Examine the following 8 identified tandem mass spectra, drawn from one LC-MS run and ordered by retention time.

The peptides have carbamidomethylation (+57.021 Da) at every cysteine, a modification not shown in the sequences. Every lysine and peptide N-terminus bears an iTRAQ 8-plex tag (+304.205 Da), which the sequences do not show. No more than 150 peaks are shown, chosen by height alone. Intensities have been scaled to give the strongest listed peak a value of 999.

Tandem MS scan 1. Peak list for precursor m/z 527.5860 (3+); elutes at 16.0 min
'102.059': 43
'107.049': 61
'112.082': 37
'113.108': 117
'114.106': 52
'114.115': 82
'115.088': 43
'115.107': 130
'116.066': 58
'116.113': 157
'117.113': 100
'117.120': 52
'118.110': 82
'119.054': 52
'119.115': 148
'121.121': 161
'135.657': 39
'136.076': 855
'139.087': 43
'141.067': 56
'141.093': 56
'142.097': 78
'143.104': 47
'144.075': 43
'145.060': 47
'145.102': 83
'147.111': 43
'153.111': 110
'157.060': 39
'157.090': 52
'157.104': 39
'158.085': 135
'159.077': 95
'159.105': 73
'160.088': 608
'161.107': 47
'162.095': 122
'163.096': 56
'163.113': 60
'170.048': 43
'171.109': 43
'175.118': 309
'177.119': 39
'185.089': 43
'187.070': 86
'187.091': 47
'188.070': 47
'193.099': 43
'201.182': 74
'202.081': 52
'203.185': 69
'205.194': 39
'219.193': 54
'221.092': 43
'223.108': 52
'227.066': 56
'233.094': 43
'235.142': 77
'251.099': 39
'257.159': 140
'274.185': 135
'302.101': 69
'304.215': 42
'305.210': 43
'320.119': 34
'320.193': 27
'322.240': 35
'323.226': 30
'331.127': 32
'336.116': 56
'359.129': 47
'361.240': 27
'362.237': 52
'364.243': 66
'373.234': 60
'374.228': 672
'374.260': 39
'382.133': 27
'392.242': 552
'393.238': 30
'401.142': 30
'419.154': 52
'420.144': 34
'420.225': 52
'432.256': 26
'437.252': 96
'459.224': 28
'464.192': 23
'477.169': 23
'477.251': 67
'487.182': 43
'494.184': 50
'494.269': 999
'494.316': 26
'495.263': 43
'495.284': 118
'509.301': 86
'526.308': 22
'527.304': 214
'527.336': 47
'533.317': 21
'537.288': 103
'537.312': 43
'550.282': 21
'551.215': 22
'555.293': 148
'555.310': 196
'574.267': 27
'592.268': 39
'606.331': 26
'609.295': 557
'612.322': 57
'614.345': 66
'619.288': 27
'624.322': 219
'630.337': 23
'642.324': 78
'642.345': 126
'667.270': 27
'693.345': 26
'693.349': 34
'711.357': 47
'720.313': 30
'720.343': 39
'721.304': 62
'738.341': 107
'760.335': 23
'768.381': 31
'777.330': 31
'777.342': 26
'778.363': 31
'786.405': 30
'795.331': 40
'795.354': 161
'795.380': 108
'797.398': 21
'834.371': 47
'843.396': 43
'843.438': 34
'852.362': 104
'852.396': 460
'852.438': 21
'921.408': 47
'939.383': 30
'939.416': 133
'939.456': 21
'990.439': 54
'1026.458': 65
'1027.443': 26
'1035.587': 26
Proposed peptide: SYSSGGEDGYVR
Match confidence: 99%
Lower-ranked matches: none
Calculated monoisotopic mass: 1579.7421 Da; Cleavages seen: 11 of 11; Protein's organism: Mus musculus; Order not fixed by the main ion series: none
Fragment matches: 113.108 reporter, 114.106 reporter, 114.115 reporter, 115.107 reporter, 116.113 reporter, 117.113 reporter, 117.120 reporter, 118.110 reporter, 119.115 reporter, 121.121 reporter, 136.076 imm. Y, 145.060 internal SG, 159.077 internal GE-CO, 175.118 y1, 187.070 internal GE, 193.099 internal GY-CO, 202.081 internal SGG, 221.092 internal GY, 257.159 y2-NH3, 274.185 y2, 305.210 cleaved tag, 331.127 internal SGGE, 336.116 internal DGY, 364.243 a1, 392.242 b1, 420.225 y3-NH3, 437.252 y3, 477.251 y4-NH3, 494.269 y4, 537.288 b2-H2O, 555.310 b2, 592.268 y5-NH3, 609.295 y5, 614.345 a3, 624.322 b3-H2O, 642.345 b3, 711.357 b4-H2O, 720.343 y6-H2O, 721.304 y6-NH3, 738.341 y6, 768.381 b5-H2O, 777.342 y7-H2O, 786.405 b5, 795.354 y7, 834.371 y8-H2O, 852.396 y8, 921.408 y9-H2O, 939.416 y9, 1026.458 y10

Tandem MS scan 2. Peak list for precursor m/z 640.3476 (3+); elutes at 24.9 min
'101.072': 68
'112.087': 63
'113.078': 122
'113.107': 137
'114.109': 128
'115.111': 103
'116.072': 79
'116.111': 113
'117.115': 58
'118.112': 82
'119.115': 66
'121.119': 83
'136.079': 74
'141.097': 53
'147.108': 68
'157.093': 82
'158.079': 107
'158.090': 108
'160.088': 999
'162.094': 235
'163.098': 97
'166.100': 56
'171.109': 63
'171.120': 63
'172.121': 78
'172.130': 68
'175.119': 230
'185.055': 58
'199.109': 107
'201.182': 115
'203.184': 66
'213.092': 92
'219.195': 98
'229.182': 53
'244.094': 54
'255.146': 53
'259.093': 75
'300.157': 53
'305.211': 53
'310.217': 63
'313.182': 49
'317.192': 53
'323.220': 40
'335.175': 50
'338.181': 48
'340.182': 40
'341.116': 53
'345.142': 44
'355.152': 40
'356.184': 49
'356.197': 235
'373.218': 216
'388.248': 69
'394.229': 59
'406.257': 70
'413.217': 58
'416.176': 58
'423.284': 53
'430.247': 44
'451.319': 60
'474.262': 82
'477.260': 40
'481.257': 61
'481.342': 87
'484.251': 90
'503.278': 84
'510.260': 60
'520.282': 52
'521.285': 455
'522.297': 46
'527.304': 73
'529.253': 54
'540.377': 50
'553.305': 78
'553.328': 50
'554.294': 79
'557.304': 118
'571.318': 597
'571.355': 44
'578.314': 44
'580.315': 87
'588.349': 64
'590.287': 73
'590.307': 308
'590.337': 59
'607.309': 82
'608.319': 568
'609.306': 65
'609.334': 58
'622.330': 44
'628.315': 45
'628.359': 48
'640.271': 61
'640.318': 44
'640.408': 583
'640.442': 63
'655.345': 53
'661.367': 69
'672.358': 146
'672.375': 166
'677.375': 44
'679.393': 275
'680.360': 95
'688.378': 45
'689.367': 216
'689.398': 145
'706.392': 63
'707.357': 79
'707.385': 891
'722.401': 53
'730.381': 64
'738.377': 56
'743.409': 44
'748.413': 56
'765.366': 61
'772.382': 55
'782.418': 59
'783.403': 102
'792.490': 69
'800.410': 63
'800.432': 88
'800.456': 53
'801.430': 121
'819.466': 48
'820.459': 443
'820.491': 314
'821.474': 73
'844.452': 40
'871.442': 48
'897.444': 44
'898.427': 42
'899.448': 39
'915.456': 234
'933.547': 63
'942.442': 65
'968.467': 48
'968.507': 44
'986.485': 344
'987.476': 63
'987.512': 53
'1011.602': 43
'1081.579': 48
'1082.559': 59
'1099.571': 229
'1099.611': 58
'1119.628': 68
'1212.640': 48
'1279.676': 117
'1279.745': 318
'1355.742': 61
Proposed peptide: TDSVIIADQTPTPTR
Match confidence: 99%
Lower-ranked matches: none
Calculated monoisotopic mass: 1918.0314 Da; Cleavages seen: 13 of 14; Order not fixed by the main ion series: P13-T14
Fragment matches: 112.087 imm. R-NH3, 113.107 reporter, 114.109 reporter, 115.111 reporter, 116.111 reporter, 117.115 reporter, 118.112 reporter, 119.115 reporter, 121.119 reporter, 158.090 y1-NH3, 175.119 y1, 199.109 internal TP, 244.094 internal DQ, 305.211 cleaved tag, 345.142 internal DQT, 356.197 y3-NH3, 373.218 y3, 406.257 b1, 416.176 internal ADQT, 474.262 y4, 503.278 b2-H2O, 521.285 b2, 553.305 y5-H2O, 554.294 y5-NH3, 571.318 y5, 580.315 a3, 590.307 b3-H2O, 608.319 b3, 655.345 y6-NH3, 672.375 y6, 679.393 a4, 689.367 b4-H2O, 707.385 b4, 782.418 y7-H2O, 783.403 y7-NH3, 800.432 y7, 820.459 b5, 897.444 y8-H2O, 898.427 y8-NH3, 915.456 y8, 933.547 b6, 968.467 y9-H2O, 986.485 y9, 1081.579 y10-H2O, 1082.559 y10-NH3, 1099.571 y10, 1119.628 b8, 1212.640 y11

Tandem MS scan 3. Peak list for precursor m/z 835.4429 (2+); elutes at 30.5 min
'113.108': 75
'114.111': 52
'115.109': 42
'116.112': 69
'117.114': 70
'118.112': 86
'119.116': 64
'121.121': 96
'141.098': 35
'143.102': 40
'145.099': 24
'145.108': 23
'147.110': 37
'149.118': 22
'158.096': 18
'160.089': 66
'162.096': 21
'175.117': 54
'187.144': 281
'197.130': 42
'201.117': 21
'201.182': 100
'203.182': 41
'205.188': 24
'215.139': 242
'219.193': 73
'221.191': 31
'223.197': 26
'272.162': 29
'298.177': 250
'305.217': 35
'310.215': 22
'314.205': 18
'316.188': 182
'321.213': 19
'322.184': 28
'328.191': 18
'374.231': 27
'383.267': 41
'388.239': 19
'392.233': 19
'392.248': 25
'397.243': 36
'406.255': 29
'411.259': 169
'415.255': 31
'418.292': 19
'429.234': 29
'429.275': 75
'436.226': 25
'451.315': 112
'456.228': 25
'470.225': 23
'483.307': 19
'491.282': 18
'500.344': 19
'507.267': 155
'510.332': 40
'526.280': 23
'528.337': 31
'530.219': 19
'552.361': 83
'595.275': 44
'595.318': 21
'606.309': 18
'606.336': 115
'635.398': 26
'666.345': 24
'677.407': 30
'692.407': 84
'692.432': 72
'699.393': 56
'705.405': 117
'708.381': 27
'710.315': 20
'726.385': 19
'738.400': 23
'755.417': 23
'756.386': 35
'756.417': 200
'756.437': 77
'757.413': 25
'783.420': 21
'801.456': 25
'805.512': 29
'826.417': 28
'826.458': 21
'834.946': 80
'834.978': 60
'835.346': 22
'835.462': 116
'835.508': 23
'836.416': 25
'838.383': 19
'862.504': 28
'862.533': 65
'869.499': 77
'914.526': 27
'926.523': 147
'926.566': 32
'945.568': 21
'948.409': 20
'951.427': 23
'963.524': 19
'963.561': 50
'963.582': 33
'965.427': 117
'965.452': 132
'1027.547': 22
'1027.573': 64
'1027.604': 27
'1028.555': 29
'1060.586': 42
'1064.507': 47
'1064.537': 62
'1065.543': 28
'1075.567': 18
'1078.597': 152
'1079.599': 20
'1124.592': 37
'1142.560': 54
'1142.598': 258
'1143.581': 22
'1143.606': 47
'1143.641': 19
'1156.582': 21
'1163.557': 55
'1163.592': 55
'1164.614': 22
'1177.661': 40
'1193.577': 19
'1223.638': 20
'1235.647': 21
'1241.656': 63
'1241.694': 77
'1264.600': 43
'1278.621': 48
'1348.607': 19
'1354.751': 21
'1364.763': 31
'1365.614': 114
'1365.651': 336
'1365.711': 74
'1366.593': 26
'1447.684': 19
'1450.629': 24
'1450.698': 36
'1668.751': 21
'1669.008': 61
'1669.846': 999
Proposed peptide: TAELLQDEYAGR
Match confidence: 90%
Lower-ranked matches: none
Calculated monoisotopic mass: 1668.8626 Da; Cleavages seen: 5 of 11; Protein's organism: Mus musculus; Order not fixed by the main ion series: L4-D7, E8-G11
Fragment matches: 113.108 reporter, 114.111 reporter, 115.109 reporter, 116.112 reporter, 117.114 reporter, 118.112 reporter, 119.116 reporter, 121.121 reporter, 175.117 y1, 406.255 b1, 595.275 y5, 606.336 b3, 826.417 parent-H2O++, 1064.537 y9, 1065.543 y9 isotope, 1075.567 b7, 1193.577 y10, 1264.600 y11, 1669.846 parent

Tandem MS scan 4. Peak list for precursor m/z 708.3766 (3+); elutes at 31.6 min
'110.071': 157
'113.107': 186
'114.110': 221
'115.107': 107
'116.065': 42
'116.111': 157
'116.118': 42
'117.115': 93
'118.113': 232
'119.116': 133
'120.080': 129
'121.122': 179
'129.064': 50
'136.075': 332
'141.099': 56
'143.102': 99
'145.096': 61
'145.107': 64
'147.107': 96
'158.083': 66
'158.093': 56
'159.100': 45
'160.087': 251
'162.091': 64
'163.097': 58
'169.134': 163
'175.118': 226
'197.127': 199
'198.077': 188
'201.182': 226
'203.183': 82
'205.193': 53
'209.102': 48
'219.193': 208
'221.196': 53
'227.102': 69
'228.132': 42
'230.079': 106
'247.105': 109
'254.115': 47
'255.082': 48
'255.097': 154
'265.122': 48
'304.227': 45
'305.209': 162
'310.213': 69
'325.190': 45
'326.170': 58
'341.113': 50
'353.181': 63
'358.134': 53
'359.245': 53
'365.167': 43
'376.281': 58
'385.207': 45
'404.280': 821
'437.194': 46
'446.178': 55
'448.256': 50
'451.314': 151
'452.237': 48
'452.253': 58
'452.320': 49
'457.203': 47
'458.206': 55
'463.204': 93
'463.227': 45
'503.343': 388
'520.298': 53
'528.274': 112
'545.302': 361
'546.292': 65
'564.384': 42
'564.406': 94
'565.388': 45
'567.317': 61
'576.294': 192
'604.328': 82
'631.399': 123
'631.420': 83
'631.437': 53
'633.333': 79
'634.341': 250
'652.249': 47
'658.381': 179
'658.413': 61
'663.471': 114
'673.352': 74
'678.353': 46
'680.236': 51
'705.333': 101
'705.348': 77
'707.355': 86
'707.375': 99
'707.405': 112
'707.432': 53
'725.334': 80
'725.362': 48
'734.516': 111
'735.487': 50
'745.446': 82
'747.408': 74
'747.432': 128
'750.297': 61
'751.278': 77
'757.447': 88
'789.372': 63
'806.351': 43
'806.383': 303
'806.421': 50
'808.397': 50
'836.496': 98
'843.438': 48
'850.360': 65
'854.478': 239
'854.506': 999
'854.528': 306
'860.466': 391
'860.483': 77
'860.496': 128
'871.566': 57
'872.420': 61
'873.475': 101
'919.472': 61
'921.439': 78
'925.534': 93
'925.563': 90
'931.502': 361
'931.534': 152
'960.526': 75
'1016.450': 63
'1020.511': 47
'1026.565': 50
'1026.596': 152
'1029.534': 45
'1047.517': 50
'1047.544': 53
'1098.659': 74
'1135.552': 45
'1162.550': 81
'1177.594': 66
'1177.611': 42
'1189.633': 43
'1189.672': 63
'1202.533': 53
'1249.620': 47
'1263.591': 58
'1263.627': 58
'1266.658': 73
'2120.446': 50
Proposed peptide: SQNIITDSSSLNAEAIR
Match confidence: 90%
Lower-ranked matches: none
Calculated monoisotopic mass: 2122.1173 Da; Cleavages seen: 11 of 16; Protein's organism: Mus musculus; Order not fixed by the main ion series: S1-Q2, S10-L11, N12-E14, A15-I16
Fragment matches: 113.107 reporter, 114.110 reporter, 115.107 reporter, 116.111 reporter, 116.118 reporter, 117.115 reporter, 118.113 reporter, 119.116 reporter, 121.122 reporter, 158.093 y1-NH3, 175.118 y1, 359.245 y3, 385.207 y7-NH3++, 520.298 b2, 634.341 b3, 673.352 y6, 747.432 b4, 860.496 b5, 873.475 y8, 960.526 y9, 1029.534 y10-H2O, 1047.544 y10, 1162.550 y11, 1263.627 y12

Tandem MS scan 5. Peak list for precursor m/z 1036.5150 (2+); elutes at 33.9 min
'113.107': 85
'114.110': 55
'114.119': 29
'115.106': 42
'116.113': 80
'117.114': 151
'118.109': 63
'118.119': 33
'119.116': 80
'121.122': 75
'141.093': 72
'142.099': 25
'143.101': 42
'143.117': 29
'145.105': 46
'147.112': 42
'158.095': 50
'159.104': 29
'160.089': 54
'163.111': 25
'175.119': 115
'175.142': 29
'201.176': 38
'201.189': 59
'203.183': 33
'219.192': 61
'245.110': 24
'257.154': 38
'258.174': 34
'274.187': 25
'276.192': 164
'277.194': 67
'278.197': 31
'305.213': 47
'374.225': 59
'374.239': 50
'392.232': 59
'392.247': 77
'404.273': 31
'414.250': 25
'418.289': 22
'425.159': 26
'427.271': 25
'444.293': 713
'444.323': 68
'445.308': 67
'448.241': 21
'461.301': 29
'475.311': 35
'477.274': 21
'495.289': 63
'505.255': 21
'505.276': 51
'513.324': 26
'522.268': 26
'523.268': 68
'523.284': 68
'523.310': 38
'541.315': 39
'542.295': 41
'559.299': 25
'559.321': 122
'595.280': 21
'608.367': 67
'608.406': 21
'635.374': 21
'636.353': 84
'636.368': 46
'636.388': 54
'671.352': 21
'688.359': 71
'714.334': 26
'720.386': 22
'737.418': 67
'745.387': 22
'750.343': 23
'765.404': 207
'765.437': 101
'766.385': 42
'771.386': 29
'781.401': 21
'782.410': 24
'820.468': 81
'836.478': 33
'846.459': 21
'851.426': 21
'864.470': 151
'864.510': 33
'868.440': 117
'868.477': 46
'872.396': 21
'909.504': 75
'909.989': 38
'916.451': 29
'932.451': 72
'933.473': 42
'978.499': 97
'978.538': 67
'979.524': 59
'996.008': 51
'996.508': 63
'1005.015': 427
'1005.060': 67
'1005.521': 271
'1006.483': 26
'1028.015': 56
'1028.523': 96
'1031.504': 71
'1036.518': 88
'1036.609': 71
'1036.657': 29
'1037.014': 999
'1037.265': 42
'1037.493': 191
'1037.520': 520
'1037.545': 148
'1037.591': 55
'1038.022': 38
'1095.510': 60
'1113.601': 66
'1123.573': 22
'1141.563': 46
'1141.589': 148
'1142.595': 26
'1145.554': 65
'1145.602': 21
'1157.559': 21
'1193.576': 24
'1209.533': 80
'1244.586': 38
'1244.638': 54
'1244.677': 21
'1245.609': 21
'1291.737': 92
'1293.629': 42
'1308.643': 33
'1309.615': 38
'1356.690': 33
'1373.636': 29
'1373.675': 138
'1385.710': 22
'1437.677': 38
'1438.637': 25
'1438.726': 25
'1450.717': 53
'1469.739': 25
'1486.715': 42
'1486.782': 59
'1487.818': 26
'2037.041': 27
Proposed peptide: SMLEVNYPM[Oxidation]ENGIVR
Match confidence: 90%
Lower-ranked matches: none
Calculated monoisotopic mass: 2071.0385 Da; Cleavages seen: 10 of 14; Order not fixed by the main ion series: P8-N11, G12-I13
Fragment matches: 113.107 reporter, 114.110 reporter, 114.119 reporter, 115.106 reporter, 116.113 reporter, 117.114 reporter, 118.109 reporter, 118.119 reporter, 119.116 reporter, 121.122 reporter, 158.095 y1-NH3, 175.119 y1, 274.187 y2, 305.213 cleaved tag, 392.247 b1, 427.271 y4-NH3, 444.293 y4, 495.289 a2, 505.276 b2-H2O, 523.284 b2, 541.315 y5-NH3, 608.367 a3, 636.368 b3, 737.418 a4, 765.404 b4, 766.385 y13-H2O++, 846.459 b5-H2O, 864.470 b5, 978.538 b6, 1028.015 parent-NH3++, 1028.523 parent-NH3++ isotope, 1123.573 b7-H2O, 1141.589 b7, 1142.595 b7 isotope, 1450.717 b10-CH4SO

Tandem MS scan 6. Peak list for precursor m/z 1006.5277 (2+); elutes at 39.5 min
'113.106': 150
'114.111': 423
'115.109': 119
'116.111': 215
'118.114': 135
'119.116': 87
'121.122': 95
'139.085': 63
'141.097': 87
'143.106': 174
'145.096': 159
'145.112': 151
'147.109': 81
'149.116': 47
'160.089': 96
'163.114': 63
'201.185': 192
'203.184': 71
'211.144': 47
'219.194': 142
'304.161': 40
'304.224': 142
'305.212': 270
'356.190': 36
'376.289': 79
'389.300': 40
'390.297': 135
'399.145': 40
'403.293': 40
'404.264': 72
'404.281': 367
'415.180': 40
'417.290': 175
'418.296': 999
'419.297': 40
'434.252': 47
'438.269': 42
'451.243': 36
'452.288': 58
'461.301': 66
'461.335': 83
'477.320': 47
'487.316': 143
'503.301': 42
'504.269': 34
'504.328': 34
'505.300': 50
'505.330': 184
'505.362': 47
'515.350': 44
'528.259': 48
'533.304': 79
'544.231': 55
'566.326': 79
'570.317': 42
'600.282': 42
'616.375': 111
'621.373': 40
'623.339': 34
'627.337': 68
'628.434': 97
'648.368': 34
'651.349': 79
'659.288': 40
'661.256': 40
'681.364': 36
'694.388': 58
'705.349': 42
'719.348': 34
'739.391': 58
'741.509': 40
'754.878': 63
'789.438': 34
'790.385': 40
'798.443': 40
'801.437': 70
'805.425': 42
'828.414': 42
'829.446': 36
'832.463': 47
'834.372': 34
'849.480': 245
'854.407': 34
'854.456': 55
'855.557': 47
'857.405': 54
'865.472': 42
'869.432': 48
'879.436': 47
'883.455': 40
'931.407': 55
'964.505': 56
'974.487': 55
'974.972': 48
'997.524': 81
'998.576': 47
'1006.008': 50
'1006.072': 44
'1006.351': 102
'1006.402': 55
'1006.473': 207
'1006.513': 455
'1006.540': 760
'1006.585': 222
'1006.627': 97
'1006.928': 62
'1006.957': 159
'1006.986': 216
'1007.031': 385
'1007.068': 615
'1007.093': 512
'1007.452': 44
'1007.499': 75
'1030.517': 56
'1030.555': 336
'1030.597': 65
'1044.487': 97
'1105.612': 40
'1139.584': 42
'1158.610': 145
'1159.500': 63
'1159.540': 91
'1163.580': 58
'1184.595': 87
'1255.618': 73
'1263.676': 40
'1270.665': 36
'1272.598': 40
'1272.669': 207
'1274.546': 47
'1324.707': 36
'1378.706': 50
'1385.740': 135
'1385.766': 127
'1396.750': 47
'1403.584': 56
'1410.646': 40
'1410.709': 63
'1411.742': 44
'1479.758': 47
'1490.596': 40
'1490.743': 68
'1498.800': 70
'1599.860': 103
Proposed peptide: VTPPEGYDVVTVFRE
Match confidence: 99%
Lower-ranked matches: none
Calculated monoisotopic mass: 2011.0569 Da; Cleavages seen: 8 of 14; Protein's organism: Mus musculus; Order not fixed by the main ion series: P4-E5, G6-Y7, T11-F13, R14-E15
Fragment matches: 113.106 reporter, 114.111 reporter, 115.109 reporter, 116.111 reporter, 118.114 reporter, 119.116 reporter, 121.122 reporter, 304.161 y2, 305.212 cleaved tag, 376.289 a1, 404.281 b1, 487.316 b2-H2O, 505.330 b2, 651.349 y5, 832.463 y7-NH3, 849.480 y7, 964.505 y8, 997.524 parent-H2O++, 1006.540 parent++, 1030.555 b7-H2O, 1163.580 b8, 1184.595 y10, 1410.709 y12, 1490.743 y13-NH3
Likely interfering peptide: LPILNQPTSEIVASAR, charge 2, m/z 1007.08; its peaks: 515.350 b2, 616.375 y6, 628.434 b3, 855.557 b5, 1158.610 y11, 1385.740 y13

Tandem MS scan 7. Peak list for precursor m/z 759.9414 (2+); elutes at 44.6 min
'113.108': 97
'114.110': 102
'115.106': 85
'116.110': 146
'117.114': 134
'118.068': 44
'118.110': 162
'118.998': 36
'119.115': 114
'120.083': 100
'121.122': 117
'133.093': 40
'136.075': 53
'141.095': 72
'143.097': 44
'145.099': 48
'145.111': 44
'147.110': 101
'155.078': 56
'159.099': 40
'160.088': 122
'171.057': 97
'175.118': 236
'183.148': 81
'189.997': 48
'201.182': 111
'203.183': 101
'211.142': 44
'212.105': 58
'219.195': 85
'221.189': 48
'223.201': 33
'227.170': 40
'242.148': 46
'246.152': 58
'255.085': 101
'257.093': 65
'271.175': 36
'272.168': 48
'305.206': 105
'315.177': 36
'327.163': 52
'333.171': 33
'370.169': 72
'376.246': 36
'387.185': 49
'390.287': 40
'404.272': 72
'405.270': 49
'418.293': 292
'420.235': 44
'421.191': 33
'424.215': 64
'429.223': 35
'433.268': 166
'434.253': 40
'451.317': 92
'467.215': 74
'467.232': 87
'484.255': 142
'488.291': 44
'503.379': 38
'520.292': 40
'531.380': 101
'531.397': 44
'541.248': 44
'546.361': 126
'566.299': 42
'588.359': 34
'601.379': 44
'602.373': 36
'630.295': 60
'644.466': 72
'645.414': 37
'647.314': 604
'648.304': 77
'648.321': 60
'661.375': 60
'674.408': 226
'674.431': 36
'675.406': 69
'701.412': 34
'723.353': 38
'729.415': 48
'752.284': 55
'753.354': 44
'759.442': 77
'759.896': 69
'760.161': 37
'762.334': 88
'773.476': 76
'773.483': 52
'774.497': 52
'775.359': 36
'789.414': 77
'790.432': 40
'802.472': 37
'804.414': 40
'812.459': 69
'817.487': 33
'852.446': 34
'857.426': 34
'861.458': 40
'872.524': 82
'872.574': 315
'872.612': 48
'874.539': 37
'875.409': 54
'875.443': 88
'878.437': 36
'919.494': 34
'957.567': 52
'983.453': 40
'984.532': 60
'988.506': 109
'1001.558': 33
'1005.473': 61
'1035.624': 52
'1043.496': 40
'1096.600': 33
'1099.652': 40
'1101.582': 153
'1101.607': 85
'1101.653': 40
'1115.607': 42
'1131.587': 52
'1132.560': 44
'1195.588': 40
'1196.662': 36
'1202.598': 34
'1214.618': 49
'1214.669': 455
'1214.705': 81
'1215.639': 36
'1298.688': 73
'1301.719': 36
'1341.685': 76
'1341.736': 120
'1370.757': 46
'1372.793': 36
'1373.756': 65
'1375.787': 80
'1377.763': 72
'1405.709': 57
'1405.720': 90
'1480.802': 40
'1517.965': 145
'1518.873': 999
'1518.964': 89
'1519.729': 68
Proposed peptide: LLLLDYPPDR
Match confidence: 99%
Lower-ranked matches: none
Calculated monoisotopic mass: 1517.8760 Da; Cleavages seen: 7 of 9; Protein's organism: Mus musculus; Order not fixed by the main ion series: P7-D9
Fragment matches: 113.108 reporter, 114.110 reporter, 115.106 reporter, 116.110 reporter, 117.114 reporter, 118.110 reporter, 119.115 reporter, 121.122 reporter, 136.075 imm. Y, 175.118 y1, 370.169 y3-NH3, 418.293 b1, 467.232 y4-NH3, 484.255 y4, 503.379 a2, 531.380 b2, 630.295 y5-NH3, 644.466 b3, 647.314 y5, 648.321 y5 isotope, 762.334 y6, 857.426 y7-H2O, 872.574 b5, 875.409 y7, 988.506 y8, 1035.624 b6, 1101.582 y9, 1518.873 parent

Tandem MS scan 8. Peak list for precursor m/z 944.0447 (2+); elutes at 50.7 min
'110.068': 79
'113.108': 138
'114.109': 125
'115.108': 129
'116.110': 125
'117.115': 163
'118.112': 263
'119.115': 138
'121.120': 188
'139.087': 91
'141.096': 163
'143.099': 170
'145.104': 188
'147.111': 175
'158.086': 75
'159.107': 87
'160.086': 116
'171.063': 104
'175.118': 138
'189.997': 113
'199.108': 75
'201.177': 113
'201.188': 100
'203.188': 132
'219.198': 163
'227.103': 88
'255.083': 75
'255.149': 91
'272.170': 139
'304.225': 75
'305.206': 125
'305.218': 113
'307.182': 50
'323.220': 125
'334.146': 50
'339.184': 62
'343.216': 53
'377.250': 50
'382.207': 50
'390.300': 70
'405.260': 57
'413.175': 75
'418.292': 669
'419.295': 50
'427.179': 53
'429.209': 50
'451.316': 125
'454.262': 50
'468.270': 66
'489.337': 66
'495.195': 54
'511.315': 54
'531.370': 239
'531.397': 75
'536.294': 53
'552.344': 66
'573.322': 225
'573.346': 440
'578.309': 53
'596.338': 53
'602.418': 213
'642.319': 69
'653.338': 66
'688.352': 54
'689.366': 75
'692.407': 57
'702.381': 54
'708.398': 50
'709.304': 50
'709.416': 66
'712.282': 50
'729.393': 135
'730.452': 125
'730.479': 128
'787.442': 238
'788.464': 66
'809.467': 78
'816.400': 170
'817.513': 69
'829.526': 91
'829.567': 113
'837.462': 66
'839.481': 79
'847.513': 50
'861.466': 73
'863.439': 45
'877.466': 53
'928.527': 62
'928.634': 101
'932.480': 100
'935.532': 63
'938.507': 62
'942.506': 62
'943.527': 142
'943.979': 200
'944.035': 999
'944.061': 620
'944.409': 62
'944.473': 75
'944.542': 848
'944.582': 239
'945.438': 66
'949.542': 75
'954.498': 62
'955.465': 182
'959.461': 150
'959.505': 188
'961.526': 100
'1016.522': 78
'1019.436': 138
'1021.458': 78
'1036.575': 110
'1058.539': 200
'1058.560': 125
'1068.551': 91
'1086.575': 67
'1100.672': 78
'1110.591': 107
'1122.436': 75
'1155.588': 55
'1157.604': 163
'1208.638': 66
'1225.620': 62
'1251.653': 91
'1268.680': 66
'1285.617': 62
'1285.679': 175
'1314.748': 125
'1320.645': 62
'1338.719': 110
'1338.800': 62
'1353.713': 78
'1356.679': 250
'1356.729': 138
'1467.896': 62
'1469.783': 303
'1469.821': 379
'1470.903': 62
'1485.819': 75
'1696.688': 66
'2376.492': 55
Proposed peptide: ILAQVVGDVDTSLPR
Match confidence: 99%
Lower-ranked matches: none
Calculated monoisotopic mass: 1886.0780 Da; Cleavages seen: 11 of 14; Protein's organism: Mus musculus; Order not fixed by the main ion series: G7-D8, T11-L13
Fragment matches: 113.108 reporter, 114.109 reporter, 115.108 reporter, 116.110 reporter, 117.115 reporter, 118.112 reporter, 119.115 reporter, 121.120 reporter, 175.118 y1, 255.149 y2-NH3, 272.170 y2, 390.300 a1, 418.292 b1, 419.295 b1 isotope, 531.370 b2, 573.346 y5, 602.418 b3, 688.352 y6, 730.479 b4, 787.442 y7, 829.526 b5, 935.532 parent-NH3++, 959.461 y9, 1058.539 y10, 1100.672 b8, 1157.604 y11, 1285.679 y12, 1314.748 b10, 1338.719 y13-H2O, 1356.729 y13, 1469.783 y14, 1485.819 b12-NH3

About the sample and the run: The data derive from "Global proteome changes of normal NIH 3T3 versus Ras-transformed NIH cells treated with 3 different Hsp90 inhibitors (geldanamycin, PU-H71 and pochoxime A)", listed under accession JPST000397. Taxonomy: Mus musculus. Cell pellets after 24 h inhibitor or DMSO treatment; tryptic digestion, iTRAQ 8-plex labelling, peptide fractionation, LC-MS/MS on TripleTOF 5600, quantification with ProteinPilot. Experimental condition: material: cultured fibroblast cells; time: 24 h treatment; medium: DMEM with 10% fetal bovine serum; mixed in run: normal NIH-3T3 and Ras-transformed NIH-3T3 cells treated with vehicle (DMSO), geldanamycin, PU-H71 or pochoxime A. Proteolytic enzyme: trypsin. The instrument used was TripleTOF 5600.